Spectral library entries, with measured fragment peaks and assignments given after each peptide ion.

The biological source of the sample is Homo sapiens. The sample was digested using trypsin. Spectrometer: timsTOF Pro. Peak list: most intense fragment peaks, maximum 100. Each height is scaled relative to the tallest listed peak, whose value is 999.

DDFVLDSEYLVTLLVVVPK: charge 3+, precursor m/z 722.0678
228.139 127
231.059 135 b2
245.171 189
246.169 105
260.106 116
279.128 97
296.205 148
312.226 152
314.209 116 int LVT
325.221 152
332.111 92 int DSE
343.236 182 y3
351.204 121
378.134 576 b3
388.186 126
391.283 99
394.183 137
409.280 105
410.181 120
415.197 105
427.294 166 int LVTL
434.192 90
434.801 142 y8++
439.224 123
449.203 175 a4
454.305 95
477.201 292 b4
478.197 95
485.194 95
485.260 120
500.221 92
506.163 115
507.036 144
508.361 149
515.713 106
523.298 157
526.364 584
534.326 95
537.805 177
541.368 503 y5
558.279 115
563.230 131
568.352 95
587.312 193
590.250 115
590.287 112 b5
592.301 317
602.332 90
608.256 192
609.987 119
615.868 163
621.298 108
639.821 109
654.454 746 y6
666.300 97
671.280 146
672.266 137
674.313 95
675.339 355
677.263 109
681.910 110
684.314 98
686.445 130
693.336 124
705.312 384 b6
708.371 131
710.318 109
755.864 92
766.394 90
767.539 255 y7
768.552 168
780.395 103
790.360 91
792.434 99
798.401 91
800.441 97
802.505 171
810.375 112
817.820 92
835.491 135 y15-H2O++
848.463 92
854.402 135
868.594 999 y8
870.629 175
873.475 108
895.422 152
903.367 415 b8-H2O
912.568 117
914.421 94
921.381 126 b8
924.521 110
932.437 112
956.982 135
967.658 713 y9
972.360 94
976.487 109
1068.563 98
1085.437 115
1115.603 106
1197.524 155 b10
ID confidence: 99%